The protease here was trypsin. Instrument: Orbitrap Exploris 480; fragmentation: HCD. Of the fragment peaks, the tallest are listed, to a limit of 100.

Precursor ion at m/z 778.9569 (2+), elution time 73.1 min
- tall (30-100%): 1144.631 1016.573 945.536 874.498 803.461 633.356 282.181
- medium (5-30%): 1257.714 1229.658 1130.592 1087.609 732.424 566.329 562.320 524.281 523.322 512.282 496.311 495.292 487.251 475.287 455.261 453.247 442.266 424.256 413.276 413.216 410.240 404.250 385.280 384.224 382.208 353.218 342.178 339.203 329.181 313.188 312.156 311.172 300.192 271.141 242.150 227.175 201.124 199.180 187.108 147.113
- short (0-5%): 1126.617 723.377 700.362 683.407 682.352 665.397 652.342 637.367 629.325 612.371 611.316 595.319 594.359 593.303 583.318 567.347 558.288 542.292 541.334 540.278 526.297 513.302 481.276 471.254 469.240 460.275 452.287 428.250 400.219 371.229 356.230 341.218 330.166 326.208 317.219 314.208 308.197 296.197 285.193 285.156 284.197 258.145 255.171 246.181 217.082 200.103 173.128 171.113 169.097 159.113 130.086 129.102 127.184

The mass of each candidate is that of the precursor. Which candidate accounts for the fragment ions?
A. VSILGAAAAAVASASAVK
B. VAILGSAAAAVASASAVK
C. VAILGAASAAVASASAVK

A, that is, VSILGAAAAAVASASAVK. Matches (b and y ions) = 21 for A, 18 for B and 15 for C.

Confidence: very high
Fragment annotation: y1+ at 147.113, y2+ at 246.181, y3+ at 317.219, y4+ at 404.250, y5+ at 475.287, y6+ at 562.320, y7+ at 633.356, y8+ at 732.424, y9+ at 803.461, y10+ at 874.498, y11+ at 945.536, y12+ at 1016.573, y13+ at 1087.609, y14+ at 1144.631, y15+ at 1257.714, b2+ at 187.108, b3+ at 300.192, b4+ at 413.276, b6+ at 541.334, b7+ at 612.371, b8+ at 683.407, y1-H2O+ at 129.102, y1-NH3+ at 130.086, y14-H2O+ at 1126.617, b2-H2O+ at 169.097, b3-H2O+ at 282.181, b5-H2O+ at 452.287, b6-H2O+ at 523.322, b7-H2O+ at 594.359, b8-H2O+ at 665.397, a2+ at 159.113, a4+ at 385.280, LG internal at 171.113, SI-CO internal at 173.128, IL-CO internal at 199.180, GAA internal at 200.103, SI internal at 201.124, IL internal at 227.175, LGA internal at 242.150, VAS internal at 258.145, GAAA internal at 271.141, ILG internal at 284.197, AAAA internal at 285.156, SIL-H2O internal at 296.197, LGAA internal at 313.188, SIL internal at 314.208, AVAS internal at 329.181, SILG internal at 371.229
Likely interfering peptide: DTLVDEEALIEALK/2 at m/z 779.91, with b2+ at 217.082, b3+ at 330.166, y4+ at 460.275, y10+ at 1130.592, y11+ at 1229.658